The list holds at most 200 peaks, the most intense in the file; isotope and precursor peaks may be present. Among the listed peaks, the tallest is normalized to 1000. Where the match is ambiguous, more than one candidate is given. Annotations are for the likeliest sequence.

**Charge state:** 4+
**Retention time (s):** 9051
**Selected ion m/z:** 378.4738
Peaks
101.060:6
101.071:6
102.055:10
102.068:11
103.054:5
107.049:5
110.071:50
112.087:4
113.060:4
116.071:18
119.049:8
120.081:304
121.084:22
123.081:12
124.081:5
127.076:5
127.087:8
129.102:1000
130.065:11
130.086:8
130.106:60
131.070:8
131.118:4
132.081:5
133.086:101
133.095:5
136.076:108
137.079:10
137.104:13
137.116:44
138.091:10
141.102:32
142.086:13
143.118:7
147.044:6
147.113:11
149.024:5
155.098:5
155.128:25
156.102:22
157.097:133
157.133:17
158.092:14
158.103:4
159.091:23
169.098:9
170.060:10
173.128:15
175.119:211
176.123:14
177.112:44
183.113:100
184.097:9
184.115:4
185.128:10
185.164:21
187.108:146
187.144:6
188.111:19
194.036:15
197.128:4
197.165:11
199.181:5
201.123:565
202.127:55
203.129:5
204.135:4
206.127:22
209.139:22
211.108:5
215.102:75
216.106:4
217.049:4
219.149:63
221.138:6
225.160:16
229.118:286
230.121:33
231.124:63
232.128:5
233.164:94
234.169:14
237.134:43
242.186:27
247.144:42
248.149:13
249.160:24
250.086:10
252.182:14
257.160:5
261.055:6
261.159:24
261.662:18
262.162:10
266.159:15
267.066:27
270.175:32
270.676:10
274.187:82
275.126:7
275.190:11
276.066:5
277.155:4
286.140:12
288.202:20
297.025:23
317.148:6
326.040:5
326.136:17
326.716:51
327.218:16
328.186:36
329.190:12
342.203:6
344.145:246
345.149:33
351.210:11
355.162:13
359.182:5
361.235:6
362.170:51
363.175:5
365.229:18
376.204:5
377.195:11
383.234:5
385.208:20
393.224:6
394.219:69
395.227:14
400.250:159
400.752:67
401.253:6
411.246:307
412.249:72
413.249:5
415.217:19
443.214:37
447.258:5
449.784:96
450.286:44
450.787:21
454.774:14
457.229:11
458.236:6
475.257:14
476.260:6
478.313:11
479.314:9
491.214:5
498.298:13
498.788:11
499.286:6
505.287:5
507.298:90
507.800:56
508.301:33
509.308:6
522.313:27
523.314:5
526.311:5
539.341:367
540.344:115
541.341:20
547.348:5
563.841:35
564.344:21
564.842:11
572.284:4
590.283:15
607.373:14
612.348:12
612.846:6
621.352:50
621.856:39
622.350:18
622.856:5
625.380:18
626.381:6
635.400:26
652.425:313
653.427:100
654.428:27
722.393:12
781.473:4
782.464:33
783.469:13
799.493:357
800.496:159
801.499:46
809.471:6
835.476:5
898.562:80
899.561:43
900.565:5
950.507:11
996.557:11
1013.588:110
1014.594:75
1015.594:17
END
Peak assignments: 175.12 is y1, 274.19 is y2, 411.25 is y3, 206.13 is y3^2, 539.34 is y4, 270.18 is y4^2, 652.43 is y5, 326.72 is y5^2, 799.49 is y6, 400.25 is y6^2, 898.56 is y7, 449.78 is y7^2, 1013.59 is y8, 507.30 is y8^2, 563.84 is y9^2, 621.35 is y10^2, 157.10 is b2, 385.21 is b4, 158.09 is y1-NH3, 257.16 is y2-NH3, 394.22 is y3-NH3, 522.31 is y4-NH3, 635.40 is y5-NH3, 782.46 is y6-NH3, 996.56 is y8-NH3, 498.79 is y8-NH3^2, 612.35 is y10-H2O^2, 129.10 is a2, 242.19 is a3, 187.11 is internal DV-CO, 201.12 is internal ID-CO, 209.14 is internal HV-CO, 215.10 is internal DV, 219.15 is internal VF-CO, 229.12 is internal ID, 233.16 is internal FL-CO, 237.13 is internal HV, 247.14 is internal VF, 261.16 is internal FL, 266.16 is internal KH, 328.19 is internal VID, 342.20 is internal IDL, 344.15 is internal DLD, 362.17 is internal DVF, 365.23 is internal KHV, 443.21 is internal DLDV, 457.23 is internal IDLD, 475.26 is internal LDVF, 478.31 is internal LKHV, 526.31 is internal FLKH, 110.07 is H immonium, 112.09 is R-NH3 immonium, 120.08 is F immonium, 121.08 is F immonium+i, 130.11 is a2+i, 158.10 is b2+i, 176.12 is y1+i, 188.11 is internal DV-CO+i, 202.13 is internal ID-CO+i, 203.13 is internal ID-CO+2i, 216.11 is internal DV+i, 230.12 is internal ID+i, 234.17 is internal FL-CO+i, 248.15 is internal VF+i, 262.16 is internal FL+i, 270.68 is y4^2+i, 275.19 is y2+i, 327.22 is y5^2+i, 329.19 is internal VID+i, 345.15 is internal DLD+i, 363.18 is internal DVF+i, 395.23 is y3-NH3+i, 400.75 is y6^2+i, 401.25 is y6^2+2i, 412.25 is y3+i, 413.25 is y3+2i, 450.29 is y7^2+i, 450.79 is y7^2+2i, 458.24 is internal IDLD+i, 476.26 is internal LDVF+i, 499.29 is y8-NH3^2+i, 507.80 is y8^2+i, 508.30 is y8^2+2i, 523.31 is y4-NH3+i, 540.34 is y4+i, 564.34 is y9^2+i, 564.84 is y9^2+2i, 612.85 is y10-H2O^2+i, 621.86 is y10^2+i, 653.43 is y5+i, 654.43 is y5+2i, 783.47 is y6-NH3+i, 800.50 is y6+i, 801.50 is y6+2i, 899.56 is y7+i, 900.57 is y7+2i, 1014.59 is y8+i, 1015.59 is y8+2i
Likeliest peptide: GVIDLDVFLKHVR (99%)
Modifications: none; Theoretical neutral mass: 1509.8667 Da; Mass error: -0.4 ppm; Matched intensity: 83%; Bond coverage: 11 of 12; Protein: Tumor susceptibility gene 101 protein (TSG101, Q99816); Location: 352-364; Organism: Homo sapiens; Measured neutral mass: 1509.866 Da

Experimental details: The sample was prepared from Homo sapiens. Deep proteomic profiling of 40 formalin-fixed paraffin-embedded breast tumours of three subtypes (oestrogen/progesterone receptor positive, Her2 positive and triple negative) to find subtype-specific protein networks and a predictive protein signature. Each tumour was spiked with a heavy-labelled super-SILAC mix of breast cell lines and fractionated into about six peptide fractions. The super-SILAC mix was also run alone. Recorded for this sample: material: breast tumour tissue (FFPE) spiked with super-SILAC mix. The peptides come from proteins digested with trypsin. Peptide fragmentation: HCD.